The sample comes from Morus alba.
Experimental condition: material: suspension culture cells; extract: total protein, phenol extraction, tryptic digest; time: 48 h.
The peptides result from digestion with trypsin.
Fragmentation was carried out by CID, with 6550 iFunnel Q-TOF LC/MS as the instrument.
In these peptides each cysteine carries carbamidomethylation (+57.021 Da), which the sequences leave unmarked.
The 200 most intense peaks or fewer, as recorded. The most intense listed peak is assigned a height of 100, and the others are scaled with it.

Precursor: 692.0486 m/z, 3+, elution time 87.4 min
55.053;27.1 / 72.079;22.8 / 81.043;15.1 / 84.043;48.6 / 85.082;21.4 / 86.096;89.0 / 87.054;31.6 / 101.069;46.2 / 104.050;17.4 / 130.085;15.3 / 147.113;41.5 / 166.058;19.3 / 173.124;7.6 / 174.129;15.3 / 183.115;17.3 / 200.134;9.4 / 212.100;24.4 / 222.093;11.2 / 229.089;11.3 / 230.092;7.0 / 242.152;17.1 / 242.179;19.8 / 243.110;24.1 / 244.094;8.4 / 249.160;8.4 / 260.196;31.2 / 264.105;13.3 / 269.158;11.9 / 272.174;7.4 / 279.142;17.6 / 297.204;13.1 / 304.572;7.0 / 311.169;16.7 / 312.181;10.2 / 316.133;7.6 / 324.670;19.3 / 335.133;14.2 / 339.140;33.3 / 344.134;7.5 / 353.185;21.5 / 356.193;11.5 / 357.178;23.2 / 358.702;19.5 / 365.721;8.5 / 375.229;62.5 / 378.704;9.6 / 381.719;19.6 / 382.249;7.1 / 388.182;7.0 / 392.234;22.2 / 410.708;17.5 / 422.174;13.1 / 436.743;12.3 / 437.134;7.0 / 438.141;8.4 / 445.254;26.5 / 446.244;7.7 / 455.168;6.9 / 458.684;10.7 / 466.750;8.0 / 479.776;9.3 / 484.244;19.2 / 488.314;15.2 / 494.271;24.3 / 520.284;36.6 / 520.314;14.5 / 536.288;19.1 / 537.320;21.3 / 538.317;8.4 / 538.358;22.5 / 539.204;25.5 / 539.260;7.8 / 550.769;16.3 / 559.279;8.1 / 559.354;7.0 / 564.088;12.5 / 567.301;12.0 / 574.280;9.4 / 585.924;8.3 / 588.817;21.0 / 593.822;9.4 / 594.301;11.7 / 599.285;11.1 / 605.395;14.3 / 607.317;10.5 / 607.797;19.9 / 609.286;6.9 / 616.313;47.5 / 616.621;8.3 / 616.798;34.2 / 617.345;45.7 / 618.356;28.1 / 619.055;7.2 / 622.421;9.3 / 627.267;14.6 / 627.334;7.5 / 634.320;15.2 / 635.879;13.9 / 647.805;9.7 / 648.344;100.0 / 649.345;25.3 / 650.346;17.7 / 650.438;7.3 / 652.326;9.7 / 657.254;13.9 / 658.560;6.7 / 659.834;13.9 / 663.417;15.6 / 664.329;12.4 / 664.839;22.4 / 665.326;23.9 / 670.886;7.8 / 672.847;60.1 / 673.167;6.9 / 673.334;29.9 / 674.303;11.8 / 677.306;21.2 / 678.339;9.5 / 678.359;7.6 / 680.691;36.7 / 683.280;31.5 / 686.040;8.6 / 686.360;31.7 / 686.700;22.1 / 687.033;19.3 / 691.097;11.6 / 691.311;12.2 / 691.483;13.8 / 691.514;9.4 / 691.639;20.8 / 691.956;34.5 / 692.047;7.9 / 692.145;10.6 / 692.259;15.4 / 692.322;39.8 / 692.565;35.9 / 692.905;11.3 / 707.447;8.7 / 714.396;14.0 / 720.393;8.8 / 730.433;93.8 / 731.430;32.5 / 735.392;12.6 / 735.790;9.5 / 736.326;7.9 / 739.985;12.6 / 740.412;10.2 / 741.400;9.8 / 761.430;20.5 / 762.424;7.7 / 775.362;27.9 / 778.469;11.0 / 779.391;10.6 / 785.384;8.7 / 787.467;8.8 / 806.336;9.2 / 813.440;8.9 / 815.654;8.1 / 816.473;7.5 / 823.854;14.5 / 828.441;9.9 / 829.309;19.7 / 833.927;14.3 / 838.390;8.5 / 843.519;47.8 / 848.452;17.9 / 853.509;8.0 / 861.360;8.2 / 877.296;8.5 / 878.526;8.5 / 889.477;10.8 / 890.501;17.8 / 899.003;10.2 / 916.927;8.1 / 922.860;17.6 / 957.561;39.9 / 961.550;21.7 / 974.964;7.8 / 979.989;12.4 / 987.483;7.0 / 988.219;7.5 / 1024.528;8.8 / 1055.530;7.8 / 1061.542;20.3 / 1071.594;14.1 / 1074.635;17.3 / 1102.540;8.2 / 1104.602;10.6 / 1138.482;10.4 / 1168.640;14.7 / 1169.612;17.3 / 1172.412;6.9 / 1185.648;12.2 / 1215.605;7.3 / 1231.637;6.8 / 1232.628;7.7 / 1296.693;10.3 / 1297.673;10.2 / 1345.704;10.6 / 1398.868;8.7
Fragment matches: E-H2O immonium at 84.043, L/I immonium at 86.096, N immonium at 87.054, y1-NH3 at 130.085, y1 at 147.113, b1 at 166.058, int LQ at 242.152, int QN at 243.110, y2 at 260.196, b2 at 279.142, b5++ at 324.670, int LQN at 356.193, y6++ at 365.721, y3 at 375.229, b3 at 392.234, b7-NH3++ at 436.743, b7++ at 445.254, y4 at 488.314, b4 at 520.284, b9-NH3++ at 550.769, b10-H2O++ at 607.317, b10-NH3++ at 607.797, b10++ at 616.313, y5 at 617.345, b5 at 648.344, b5 M+1 at 649.345, b5 M+2 at 650.346, b11-NH3++ at 664.329, b11++ at 672.847, p-H2O+++ at 686.040, p-NH3+++ at 686.360, p-NH3+++ M+1 at 686.700, p-NH3+++ M+2 at 687.033, p+++ at 692.047, b12-H2O++ at 720.393, y6 at 730.433, y6 M+1 at 731.430, b6 at 761.430, y7 at 843.519, b7 at 889.477, y8 at 957.561, y9 at 1071.594, y10-NH3 at 1168.640, y10 at 1185.648, b10 at 1231.637, y11-NH3 at 1296.693
Assignment: (fo)-HILQQLQNNNIIELDLK
Est. probability: 85%
PTMs: formylation on the N-terminus
Formula: C91H152N26O29
Error: +1.0 ppm
Intensity explained: 38%
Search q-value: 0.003
Precursor neutral mass: 2073.124 Da
Residues the ladder does not order: none